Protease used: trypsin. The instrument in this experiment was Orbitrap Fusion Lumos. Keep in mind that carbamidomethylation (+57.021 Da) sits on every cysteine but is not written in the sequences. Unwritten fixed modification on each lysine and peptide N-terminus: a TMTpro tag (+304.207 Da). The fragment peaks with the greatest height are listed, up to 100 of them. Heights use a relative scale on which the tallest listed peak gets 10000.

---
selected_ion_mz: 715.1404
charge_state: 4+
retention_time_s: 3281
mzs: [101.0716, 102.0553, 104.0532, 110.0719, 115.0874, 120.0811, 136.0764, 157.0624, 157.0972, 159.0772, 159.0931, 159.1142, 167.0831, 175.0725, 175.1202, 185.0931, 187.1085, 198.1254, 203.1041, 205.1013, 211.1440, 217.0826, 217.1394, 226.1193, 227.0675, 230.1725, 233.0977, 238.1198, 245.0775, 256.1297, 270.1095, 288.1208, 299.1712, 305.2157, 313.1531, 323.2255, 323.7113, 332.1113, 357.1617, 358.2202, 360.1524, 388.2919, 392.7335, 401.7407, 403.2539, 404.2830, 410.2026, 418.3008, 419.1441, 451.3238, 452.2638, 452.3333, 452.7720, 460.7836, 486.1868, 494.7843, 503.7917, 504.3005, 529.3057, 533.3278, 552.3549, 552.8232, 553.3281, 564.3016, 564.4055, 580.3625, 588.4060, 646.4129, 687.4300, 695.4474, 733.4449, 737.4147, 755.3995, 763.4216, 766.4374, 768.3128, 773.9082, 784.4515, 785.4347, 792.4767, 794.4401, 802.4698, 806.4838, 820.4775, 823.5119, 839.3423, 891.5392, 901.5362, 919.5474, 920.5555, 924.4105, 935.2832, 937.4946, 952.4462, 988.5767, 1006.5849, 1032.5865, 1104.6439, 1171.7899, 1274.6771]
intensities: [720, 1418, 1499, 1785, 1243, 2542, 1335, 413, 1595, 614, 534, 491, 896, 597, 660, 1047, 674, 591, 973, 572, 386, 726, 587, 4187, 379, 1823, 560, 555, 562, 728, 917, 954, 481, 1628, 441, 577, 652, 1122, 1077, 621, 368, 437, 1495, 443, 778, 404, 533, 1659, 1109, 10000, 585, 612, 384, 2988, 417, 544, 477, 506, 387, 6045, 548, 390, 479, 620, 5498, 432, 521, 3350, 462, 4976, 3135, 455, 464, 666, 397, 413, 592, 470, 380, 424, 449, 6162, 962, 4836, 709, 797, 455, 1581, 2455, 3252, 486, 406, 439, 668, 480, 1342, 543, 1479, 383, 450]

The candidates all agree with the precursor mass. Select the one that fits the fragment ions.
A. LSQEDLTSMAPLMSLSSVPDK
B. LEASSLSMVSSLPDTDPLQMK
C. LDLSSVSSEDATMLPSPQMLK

C; LDLSSVSSEDATMLPSPQMLK. Compare the matched b and y ions: 2 for A, 5 for B and 16 for C.

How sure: 99%
Ion assignments:
- 101.0716: Q immonium
- 102.0553: E immonium
- 104.0532: M immonium
- 157.0624: internal SS-H2O
- 157.0972: internal PS-CO
- 159.1142: internal SV-CO
- 167.0831: internal PS-H2O
- 175.0725: internal SS
- 185.0931: internal PS
- 187.1085: internal SV
- 198.1254: internal PQ-CO
- 205.1013: internal TM-CO
- 211.1440: internal LP
- 217.0826: internal SE
- 226.1193: internal PQ
- 227.0675: internal ED-H2O
- 233.0977: internal TM
- 245.0775: internal ED
- 270.1095: internal DAT-H2O
- 288.1208: internal DAT
- 305.2157: tag ion
- 313.1531: internal SPQ
- 332.1113: internal SED
- 357.1617: internal PQM
- 410.2026: internal PSPQ
- 418.3008: b_1
- 419.1441: internal SSED
- 451.3238: y_1
- 460.7836: y_5²⁺
- 504.3005: y_6²⁺
- 533.3278: b_2
- 552.8232: y_7²⁺
- 553.3281: y_7²⁺+i
- 564.4055: y_2
- 646.4129: b_3
- 695.4474: y_3
- 733.4449: b_4
- 792.4767: a_5
- 802.4698: b_5-H2O
- 806.4838: y_4-NH3
- 820.4775: b_5
- 823.5119: y_4
- 901.5362: b_6-H2O
- 919.5474: b_6
- 920.5555: y_5
- 988.5767: b_7-H2O
- 1006.5849: b_7
- 1104.6439: y_7